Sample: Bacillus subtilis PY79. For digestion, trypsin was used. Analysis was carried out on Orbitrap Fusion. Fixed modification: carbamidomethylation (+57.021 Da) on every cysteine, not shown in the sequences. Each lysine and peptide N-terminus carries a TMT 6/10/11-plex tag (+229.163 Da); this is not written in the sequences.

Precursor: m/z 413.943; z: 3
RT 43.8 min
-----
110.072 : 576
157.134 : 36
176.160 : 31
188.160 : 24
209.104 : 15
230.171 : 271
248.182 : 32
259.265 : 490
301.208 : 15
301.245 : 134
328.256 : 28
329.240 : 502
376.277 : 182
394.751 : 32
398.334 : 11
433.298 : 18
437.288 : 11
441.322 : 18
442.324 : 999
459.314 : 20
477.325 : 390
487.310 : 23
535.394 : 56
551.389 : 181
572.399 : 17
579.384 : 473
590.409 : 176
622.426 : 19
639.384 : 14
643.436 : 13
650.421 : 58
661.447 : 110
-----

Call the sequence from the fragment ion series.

The precursor, m/z 413.943 with charge state 3+, has neutral mass 1238.807 Da.

The y ladder begins at 19.018 (water plus a proton) and is read from the C-terminus:
y1 376.277: +357.259 = K(+229.16)
y2 477.325: +101.048 = T
y3 590.409: +113.084 = L/I
y4 661.447: +71.038 = A
Beyond the last y ion, up to the whole peptide (MH+): 578.37 = a gap (residues unknown)

In the b series, reading runs from the N-terminus and begins at a proton (1.007):
b1 329.240: +328.233 = V with the terminal +229.16
b2 442.324: +113.084 = L/I
b3 579.384: +137.060 = H
b4 650.421: +71.037 = A
From the last b ion up to MH+ less water: 571.38 = a gap (residues unknown)

This spectrum was matched to VIHALTK, which has a computed mass of 1238.812 Da. The masses do not tell L from I, so that choice is not read from the ladders.

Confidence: high, 99%
Labelled peaks: 442.324 b2 | 110.072 immonium H | 329.240 b1 | 579.384 b3 | 477.325 y2 | 230.171 tag ion | 376.277 y1 | 551.389 a3 | 590.409 y3 | 301.245 a1 | 661.447 y4 | 650.421 b4 | 459.314 y2-18 | 622.426 a4 | 572.399 y3-18 | 209.104 int(HA) | 643.436 y4-18